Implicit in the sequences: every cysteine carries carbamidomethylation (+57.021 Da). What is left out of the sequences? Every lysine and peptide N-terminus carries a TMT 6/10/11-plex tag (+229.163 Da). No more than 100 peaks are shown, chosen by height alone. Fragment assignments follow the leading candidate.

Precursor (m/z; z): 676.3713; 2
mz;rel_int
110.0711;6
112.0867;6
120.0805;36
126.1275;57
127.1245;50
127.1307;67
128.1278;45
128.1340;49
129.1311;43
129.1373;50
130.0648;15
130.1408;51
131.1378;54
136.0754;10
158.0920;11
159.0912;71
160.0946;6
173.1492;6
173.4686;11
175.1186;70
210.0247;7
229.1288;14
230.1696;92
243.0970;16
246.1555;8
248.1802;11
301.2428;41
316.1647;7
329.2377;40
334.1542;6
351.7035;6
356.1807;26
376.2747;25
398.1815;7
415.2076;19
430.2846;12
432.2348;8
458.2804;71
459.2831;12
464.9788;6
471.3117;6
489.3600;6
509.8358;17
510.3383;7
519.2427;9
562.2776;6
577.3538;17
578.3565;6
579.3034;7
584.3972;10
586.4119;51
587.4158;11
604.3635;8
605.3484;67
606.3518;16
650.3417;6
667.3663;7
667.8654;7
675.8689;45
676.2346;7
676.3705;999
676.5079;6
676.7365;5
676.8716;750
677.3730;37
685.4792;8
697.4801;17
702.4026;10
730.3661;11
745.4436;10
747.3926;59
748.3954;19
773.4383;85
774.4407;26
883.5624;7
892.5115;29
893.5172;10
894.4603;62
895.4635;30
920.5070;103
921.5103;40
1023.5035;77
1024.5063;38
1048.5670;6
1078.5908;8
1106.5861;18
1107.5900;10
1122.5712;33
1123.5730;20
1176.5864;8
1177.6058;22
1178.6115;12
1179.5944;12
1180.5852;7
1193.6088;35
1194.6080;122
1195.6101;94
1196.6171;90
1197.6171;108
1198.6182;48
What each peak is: 175.12 y1 +R, 246.16 y2 +A, 432.23 y3 +W, 579.30 y4 +F, 650.34 y5 +A, 747.39 y6 +P, 894.46 y7 +F, 1023.50 y8 +E, 329.24 b1 +V, 458.28 b2 +E, 605.35 b3 +F, 702.40 b4 +P, 773.44 b5 +A, 920.51 b6 +F, 1106.59 b7 +W, 158.09 y1-NH3, 229.13 y2-NH3, 415.21 y3-NH3, 562.28 y4-NH3, 730.37 y6-NH3, 301.24 a1, 430.28 a2, 577.35 a3, 745.44 a5, 892.51 a6, 1078.59 a7, 667.37 p-H2O^2, 676.37 p^2, 316.16 internal FPA, 334.15 internal FW, 112.09 Imm-R-NH3, 120.08 Imm-F, 159.09 Imm-W, 230.17 cleaved tag, 126.13 reporter ion, 127.12 reporter ion, 127.13 reporter ion, 128.13 reporter ion, 128.13 reporter ion, 129.13 reporter ion, 129.14 reporter ion, 130.14 reporter ion, 131.14 reporter ion, 160.09 Imm-W+i, 459.28 b2+i, 578.36 a3+i, 606.35 b3+i, 667.87 p-H2O^2+i, 676.87 p^2+i, 677.37 p^2+2i, 748.40 y6+i, 774.44 b5+i, 893.52 a6+i, 895.46 y7+i, 921.51 b6+i, 1024.51 y8+i, 1107.59 b7+i
Best hit: VEFPAFWAR
Conf.: 99%
Other contenders: nothing close
Mods: only the fixed ones; Chemical formula: C64[13C]4H95N14[15N]O14; Intensity explained: 78%; Bond coverage: 8 of 8; Order not shown by the fragments: none

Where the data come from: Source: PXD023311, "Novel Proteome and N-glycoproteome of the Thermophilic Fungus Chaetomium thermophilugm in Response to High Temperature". Sample species: Thermochaetoides thermophila. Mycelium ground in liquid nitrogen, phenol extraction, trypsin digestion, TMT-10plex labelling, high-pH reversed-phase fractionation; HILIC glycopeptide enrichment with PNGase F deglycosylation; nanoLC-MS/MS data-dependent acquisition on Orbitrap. The sample: strain: CGMCC 3.17990; material: mycelium; medium: CCM medium; time: 3 days growth; temperature: 30, 50 and 55 °C mixed in one TMT set; fraction: 6. Digested with trypsin. Instrument: Q Exactive Plus; fragmentation: HCD.